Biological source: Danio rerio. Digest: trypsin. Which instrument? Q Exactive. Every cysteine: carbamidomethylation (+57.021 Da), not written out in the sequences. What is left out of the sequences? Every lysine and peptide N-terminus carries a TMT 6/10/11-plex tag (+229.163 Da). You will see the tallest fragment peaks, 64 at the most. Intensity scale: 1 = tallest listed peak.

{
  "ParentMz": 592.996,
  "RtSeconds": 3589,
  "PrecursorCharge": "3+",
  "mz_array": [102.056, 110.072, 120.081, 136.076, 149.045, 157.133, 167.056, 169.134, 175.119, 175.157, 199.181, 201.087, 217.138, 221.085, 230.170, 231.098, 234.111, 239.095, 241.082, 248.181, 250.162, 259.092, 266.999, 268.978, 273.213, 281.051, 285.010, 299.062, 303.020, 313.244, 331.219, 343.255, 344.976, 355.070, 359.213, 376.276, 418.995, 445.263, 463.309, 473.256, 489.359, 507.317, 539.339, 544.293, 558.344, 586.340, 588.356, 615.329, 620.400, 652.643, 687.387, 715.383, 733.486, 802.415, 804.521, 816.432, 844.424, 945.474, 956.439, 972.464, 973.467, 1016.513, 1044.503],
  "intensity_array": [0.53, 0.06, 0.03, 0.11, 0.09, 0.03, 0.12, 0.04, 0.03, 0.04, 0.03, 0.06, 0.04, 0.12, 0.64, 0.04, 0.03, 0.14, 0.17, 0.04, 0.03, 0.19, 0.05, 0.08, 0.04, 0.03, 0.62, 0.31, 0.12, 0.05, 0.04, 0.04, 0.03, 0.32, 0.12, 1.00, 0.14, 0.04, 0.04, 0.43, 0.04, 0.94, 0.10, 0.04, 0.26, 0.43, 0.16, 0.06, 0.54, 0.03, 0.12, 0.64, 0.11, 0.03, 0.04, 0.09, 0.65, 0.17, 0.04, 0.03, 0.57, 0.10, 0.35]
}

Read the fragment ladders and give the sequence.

Precursor m/z = 592.996, charge = 3+, neutral mass = 1775.966 Da.

y series, read from the C-terminus, beginning at water plus a proton (19.018):
y1 376.276: +357.258 = K(+229.16)
y2 507.317: +131.041 = M
y3 620.400: +113.083 = L/I
y4 733.486: +113.086 = L/I
y5 804.521: +71.035 = A
Subtracting the last y ion from MH+: 972.45 = a gap of unknown composition

b series, N-terminal end first, starting from the mass of a proton (1.007):
b1 359.213: +358.206 = E with the terminal +229.16
b2 473.256: +114.043 = N
b3 586.340: +113.084 = L/I
b4 715.383: +129.043 = E
b5 844.424: +129.041 = E
b6 973.467: +129.043 = E
b7 1044.503: +71.036 = A

matched_peptide = ENLEEEAILMK; calculated_mass = 1775.974 Da. Note that the steps do not separate L from I.

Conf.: 99%
Assignments: 102.06 (Imm-E); 201.09 (int. EA); 230.17 (cleaved tag); 231.10 (int. EE-CO); 241.08 (int. EE-H2O); 259.09 (int. EE); 331.22 (a1); 359.21 (b1); 376.28 (y1); 445.26 (a2); 473.26 (b2); 507.32 (y2); 558.34 (a3); 586.34 (b3); 620.40 (y3); 687.39 (a4); 715.38 (b4); 733.49 (y4); 804.52 (y5); 816.43 (a5); 844.42 (b5); 945.47 (a6); 956.44 (b6-NH3); 973.47 (b6); 1016.51 (a7); 1044.50 (b7)